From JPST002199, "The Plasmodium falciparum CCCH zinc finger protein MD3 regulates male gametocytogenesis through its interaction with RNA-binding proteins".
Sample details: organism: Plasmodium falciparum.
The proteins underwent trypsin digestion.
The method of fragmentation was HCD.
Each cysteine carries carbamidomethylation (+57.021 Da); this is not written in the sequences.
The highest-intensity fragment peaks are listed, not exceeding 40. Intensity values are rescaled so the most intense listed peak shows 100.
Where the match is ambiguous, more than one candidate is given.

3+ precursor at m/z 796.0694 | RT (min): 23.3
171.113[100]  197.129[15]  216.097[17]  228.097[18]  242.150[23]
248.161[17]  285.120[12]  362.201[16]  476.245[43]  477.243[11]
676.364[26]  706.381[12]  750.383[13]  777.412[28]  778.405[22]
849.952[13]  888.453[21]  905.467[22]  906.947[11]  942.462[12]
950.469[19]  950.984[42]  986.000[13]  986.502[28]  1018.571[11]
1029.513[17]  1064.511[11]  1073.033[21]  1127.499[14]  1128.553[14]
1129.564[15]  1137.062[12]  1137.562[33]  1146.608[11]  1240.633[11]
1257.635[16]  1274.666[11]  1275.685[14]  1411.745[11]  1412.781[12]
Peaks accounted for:
248.161 y2 +TK
362.201 y3 +N
476.245 y4 +N
676.364 y6 +SI
777.412 y7 +T
905.467 y8 +Q
1146.608 y10 +QL
1274.666 y11 +Q
1411.745 y12 +H
849.952 y15^2 +SLS
950.469 y17^2 +SN
986.000 y18^2 +A
1029.513 y19^2 +S
1073.033 y20^2 +S
1137.062 y22^2 +GA
171.113 b2 +IG
242.150 b3 +A
888.453 b10
1257.635 y11-NH3
1064.511 y20-NH3^2
1128.553 y22-NH3^2
216.097 int. NT
986.502 y18^2 M+1
Match: IGASSASNSLSHQQLQTSINNTK (confidence 99%)
Mods: none
Chemical formula: C97H164N32O38
Theoretical neutral mass: 2385.1884 Da
Share of listed intensity explained: 65%
Residues the ladder does not order: S7-N8, S9-L10, Q14-L15, S18-I19, T22-K23